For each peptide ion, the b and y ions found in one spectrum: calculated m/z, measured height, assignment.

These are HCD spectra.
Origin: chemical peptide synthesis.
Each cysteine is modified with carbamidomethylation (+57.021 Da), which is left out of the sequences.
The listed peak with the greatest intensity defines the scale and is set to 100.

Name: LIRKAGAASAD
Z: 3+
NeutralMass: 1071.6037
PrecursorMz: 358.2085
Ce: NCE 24
mz_values: [134.0448, 205.0819, 227.1754, 291.7079, 320.2187, 355.7372, 383.2765, 391.2558, 434.7718, 470.2903, 511.3715, 582.4086, 639.4301, 710.4672, 781.5043, 868.5363]
intensity_values: [100, 9, 5, 1, 1, 6, 3, 17, 31, 34, 1, 3, 2, 6, 6, 2]
assignment: ["y1", "y2", "b2", "b5++", "b6++", "b7++", "b3", "b8++", "b9++", "b10++", "b4", "b5", "b6", "b7", "b8", "b9"]

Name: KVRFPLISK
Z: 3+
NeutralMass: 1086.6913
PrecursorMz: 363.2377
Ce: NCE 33
mz_values: [147.1128, 228.1707, 234.1448, 266.1737, 279.1865, 314.7001, 347.2289, 371.2421, 384.2718, 430.7713, 460.3130, 471.3002, 480.3055, 531.3401, 557.3657, 628.3929, 704.4341, 741.4770, 854.5611]
intensity_values: [48, 1, 100, 2, 4, 10, 26, 14, 6, 6, 8, 5, 28, 8, 7, 4, 3, 21, 2]
assignment: ["y1", "b2", "y2", "b4++", "y5++", "b5++", "y3", "b6++", "b3", "y7++", "y4", "b8++", "y8++", "b4", "y5", "b5", "y6", "b6", "b7"]

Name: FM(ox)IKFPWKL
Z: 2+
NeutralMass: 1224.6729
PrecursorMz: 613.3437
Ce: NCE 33
mz_values: [132.1019, 260.1969, 295.1111, 390.7093, 408.1952, 409.7498, 446.2762, 466.2918, 483.7489, 536.2901, 539.8095, 543.3289, 547.7964, 683.3585, 690.3973, 780.4113, 818.4923, 931.5764, 966.4906, 1078.6118, 1094.5856]
intensity_values: [14, 81, 100, 8, 26, 2, 10, 2, 3, 22, 10, 56, 5, 44, 35, 9, 35, 43, 28, 3, 2]
assignment: ["y1", "y2", "b2", "b6++", "b3", "y6++", "y3", "y7++", "b7++", "b4", "y8++", "y4", "b8++", "b5", "y5", "b6", "y6", "y7", "b7", "y8", "b8"]

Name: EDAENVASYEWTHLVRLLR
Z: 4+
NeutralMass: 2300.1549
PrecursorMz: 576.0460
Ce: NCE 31
mz_values: [175.1190, 245.0768, 316.1139, 453.8034, 495.9490, 504.3273, 524.9597, 548.6387, 559.1995, 581.6616, 597.3669, 619.6758, 658.2679, 661.8882, 686.3691, 743.4199, 786.9359, 822.4545, 871.9886, 929.0101]
intensity_values: [6, 6, 6, 9, 12, 25, 22, 46, 10, 14, 58, 8, 7, 59, 5, 44, 100, 89, 12, 7]
assignment: ["y1", "b2", "b3", "y7++", "y11+++", "y8++", "y12+++", "y13+++", "b5", "y14+++", "y9++", "y15+++", "b6", "y10++", "y17+++", "y11++", "y12++", "y13++", "y14++", "y15++"]

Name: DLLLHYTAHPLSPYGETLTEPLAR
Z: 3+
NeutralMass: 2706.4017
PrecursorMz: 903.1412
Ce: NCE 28
mz_values: [175.1190, 229.1183, 246.1561, 342.2024, 455.2864, 456.2929, 532.7798, 581.3062, 585.3355, 592.3453, 637.8482, 673.8512, 681.3643, 686.3832, 717.3672, 729.8906, 755.4086, 799.4672, 811.4223, 822.4356, 839.9330, 856.4564, 890.9650, 900.5149, 904.4543, 926.4836, 927.4935, 954.9781, 977.0074, 1011.5202, 1029.5575, 1058.5391, 1064.5524, 1086.5790, 1126.5653, 1127.0686, 1183.6106, 1249.6423, 1274.6892, 1346.6951, 1361.7212, 1433.7271, 1643.8639]
intensity_values: [16, 59, 7, 78, 18, 43, 51, 17, 31, 34, 57, 64, 75, 51, 33, 5, 22, 34, 25, 90, 10, 7, 13, 37, 76, 7, 33, 12, 18, 16, 17, 54, 73, 38, 11, 77, 26, 20, 19, 100, 14, 55, 17]
assignment: ["y1", "b2", "y2", "b3", "b4", "y4", "b9++", "b10++", "y5", "b5", "b11++", "y12++", "b12++", "y6", "y13++", "b13++", "b6", "y7", "b14++", "y15++", "b15++", "b7", "y16++", "y8", "b16++", "y17++", "b8", "b17++", "y18++", "b18++", "y9", "y19++", "b9", "y10", "b20++", "y20++", "y21++", "y11", "b11", "y12", "b12", "y13", "y15"]